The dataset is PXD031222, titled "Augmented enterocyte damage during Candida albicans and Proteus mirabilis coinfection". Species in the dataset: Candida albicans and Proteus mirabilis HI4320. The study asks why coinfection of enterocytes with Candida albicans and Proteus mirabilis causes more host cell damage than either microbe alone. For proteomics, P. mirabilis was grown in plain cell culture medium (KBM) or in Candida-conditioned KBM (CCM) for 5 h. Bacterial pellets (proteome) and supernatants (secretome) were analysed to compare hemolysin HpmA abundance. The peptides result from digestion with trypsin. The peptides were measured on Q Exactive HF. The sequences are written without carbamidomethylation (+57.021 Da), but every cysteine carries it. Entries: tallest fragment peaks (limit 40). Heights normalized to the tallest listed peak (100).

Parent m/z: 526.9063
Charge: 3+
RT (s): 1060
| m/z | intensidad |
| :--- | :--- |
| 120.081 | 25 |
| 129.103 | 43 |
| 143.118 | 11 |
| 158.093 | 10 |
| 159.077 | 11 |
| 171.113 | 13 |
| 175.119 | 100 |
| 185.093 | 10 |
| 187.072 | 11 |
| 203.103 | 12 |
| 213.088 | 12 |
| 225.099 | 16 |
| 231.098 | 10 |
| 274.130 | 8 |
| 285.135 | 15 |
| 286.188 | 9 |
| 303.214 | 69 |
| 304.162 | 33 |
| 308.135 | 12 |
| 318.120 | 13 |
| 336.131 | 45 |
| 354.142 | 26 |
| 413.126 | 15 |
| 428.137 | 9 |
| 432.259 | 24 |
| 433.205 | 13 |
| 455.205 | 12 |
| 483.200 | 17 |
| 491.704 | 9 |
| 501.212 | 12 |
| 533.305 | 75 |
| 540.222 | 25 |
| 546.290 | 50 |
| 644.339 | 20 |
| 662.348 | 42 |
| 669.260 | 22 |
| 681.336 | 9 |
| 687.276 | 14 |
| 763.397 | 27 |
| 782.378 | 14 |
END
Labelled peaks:
  175.12 y1
  533.31 y4
  303.21 y2
  336.13 b3-H2O
  662.35 y5
  763.40 y6
  354.14 b3
  120.08 Imm-F
  540.22 b5-H2O
  432.26 y3
  669.26 b6-H2O
  644.34 y5-H2O
  483.20 b4-H2O
  225.10 internal SH
  285.14 internal HF
  687.28 b6
  213.09 internal ET-H2O
  203.10 internal ET-CO
  501.21 b4
  187.07 internal GE
  159.08 internal GE-CO
  158.09 y1-NH3
  231.10 internal ET
  286.19 y2-NH3
Match: ESHFGEETETEKR (99%)
Mods: none | Chemical formula: C65H99N19O27 | Calculated monoisotopic mass: 1577.6958 Da | Precursor error: +0.8 ppm | Matched intensity: 70% | Cleavages seen: 9 of 12 | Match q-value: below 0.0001 | From protein: Cell division protein FtsA (ftsA, B4F107) | Protein positions: 388-400 | Protein's organism: Proteus mirabilis | Order not fixed by the main ion series: E1-H3, G5-E6